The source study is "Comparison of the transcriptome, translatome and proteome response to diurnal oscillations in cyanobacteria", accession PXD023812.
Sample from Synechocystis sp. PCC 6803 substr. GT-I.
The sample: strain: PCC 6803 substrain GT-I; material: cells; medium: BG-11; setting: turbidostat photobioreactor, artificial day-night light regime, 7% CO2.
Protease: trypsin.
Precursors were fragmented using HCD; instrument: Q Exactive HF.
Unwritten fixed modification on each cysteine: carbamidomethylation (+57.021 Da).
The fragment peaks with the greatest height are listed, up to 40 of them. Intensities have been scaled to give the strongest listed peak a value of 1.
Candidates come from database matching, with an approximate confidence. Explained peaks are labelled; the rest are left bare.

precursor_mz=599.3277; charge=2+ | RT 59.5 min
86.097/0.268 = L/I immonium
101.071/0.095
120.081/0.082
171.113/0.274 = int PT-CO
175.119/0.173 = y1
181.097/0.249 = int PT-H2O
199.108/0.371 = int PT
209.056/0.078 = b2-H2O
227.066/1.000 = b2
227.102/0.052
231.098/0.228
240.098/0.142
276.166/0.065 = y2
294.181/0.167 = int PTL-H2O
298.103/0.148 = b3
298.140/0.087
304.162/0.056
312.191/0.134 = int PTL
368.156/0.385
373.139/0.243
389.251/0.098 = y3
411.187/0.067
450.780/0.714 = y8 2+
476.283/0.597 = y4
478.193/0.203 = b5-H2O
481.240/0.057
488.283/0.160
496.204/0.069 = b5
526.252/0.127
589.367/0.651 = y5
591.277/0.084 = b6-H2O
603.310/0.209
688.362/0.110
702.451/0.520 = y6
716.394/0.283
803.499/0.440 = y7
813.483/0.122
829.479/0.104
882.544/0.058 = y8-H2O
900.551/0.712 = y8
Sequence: EN(-17.03)APTLLSLTR 0.75